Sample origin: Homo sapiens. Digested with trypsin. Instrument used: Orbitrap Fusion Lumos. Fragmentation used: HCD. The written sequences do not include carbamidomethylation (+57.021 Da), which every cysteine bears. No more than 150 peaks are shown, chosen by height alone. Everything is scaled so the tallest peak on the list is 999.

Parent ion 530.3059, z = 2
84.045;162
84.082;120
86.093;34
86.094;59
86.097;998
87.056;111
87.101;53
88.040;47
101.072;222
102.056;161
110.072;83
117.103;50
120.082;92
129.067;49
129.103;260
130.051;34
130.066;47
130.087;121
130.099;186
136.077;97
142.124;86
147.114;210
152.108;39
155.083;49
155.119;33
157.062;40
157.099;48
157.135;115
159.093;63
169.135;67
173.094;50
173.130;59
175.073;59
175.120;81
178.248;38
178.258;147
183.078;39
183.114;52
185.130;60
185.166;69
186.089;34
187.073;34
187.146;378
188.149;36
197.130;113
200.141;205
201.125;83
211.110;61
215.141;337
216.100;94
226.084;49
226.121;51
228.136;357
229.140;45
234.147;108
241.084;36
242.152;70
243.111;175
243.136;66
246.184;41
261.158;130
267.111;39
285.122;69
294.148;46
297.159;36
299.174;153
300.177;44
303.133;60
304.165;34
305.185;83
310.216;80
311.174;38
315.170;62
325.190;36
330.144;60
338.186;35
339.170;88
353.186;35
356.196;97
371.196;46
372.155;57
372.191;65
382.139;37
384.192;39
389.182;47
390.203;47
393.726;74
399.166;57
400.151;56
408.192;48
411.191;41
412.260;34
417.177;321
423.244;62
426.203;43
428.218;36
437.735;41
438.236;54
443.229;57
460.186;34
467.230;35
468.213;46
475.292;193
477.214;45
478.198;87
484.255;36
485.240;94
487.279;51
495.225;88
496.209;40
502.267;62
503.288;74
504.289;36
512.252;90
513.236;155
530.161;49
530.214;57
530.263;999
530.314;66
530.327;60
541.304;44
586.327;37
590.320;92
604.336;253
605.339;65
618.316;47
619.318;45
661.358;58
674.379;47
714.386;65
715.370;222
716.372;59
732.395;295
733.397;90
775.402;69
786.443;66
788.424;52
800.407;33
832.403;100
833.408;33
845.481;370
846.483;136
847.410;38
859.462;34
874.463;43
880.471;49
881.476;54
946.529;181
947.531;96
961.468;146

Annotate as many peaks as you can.
| m/z | ion |
|---|---|
| 84.045 | Imm-E-18 |
| 84.082 | Imm-K-17 |
| 86.097 | Imm-L/I |
| 87.101 | Imm-L/I M+1 |
| 101.072 | Imm-Q |
| 102.056 | Imm-E |
| 129.103 | y_1-18 |
| 130.087 | y_1-17 |
| 147.114 | y_1 |
| 187.146 | a_2 |
| 188.149 | a_2 M+1 |
| 197.130 | b_2-18 |
| 215.141 | b_2 |
| 234.147 | y_2 |
| 242.152 | int. GLA |
| 305.185 | y_3 |
| 310.216 | b_3-18 |
| 353.186 | int. IQE-18 |
| 371.196 | int. IQE |
| 423.244 | y_8^2 |
| 428.218 | int. IQEG |
| 475.292 | y_5 |
| 530.314 | prec^2 |
| 586.327 | y_6-18 |
| 604.336 | y_6 |
| 605.339 | y_6 M+1 |
| 714.386 | y_7-18 |
| 715.370 | y_7-17 |
| 716.372 | y_7-17 M+1 |
| 732.395 | y_7 |
| 733.397 | y_7 M+1 |
| 845.481 | y_8 |
| 846.483 | y_8 M+1 |
| 946.529 | y_9 |
| 947.531 | y_9 M+1 |

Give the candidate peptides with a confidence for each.
LTIQEGLASK (prob. 99%)

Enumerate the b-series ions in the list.
b2.

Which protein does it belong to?
U3 small nucleolar ribonucleoprotein protein MPP10 (MPHOSPH10, O00566), residues 29 to 38.

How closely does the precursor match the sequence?
Taking 530.3059 as the calculated m/z, the error equals +0.1 ppm.

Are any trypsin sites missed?
No site was missed.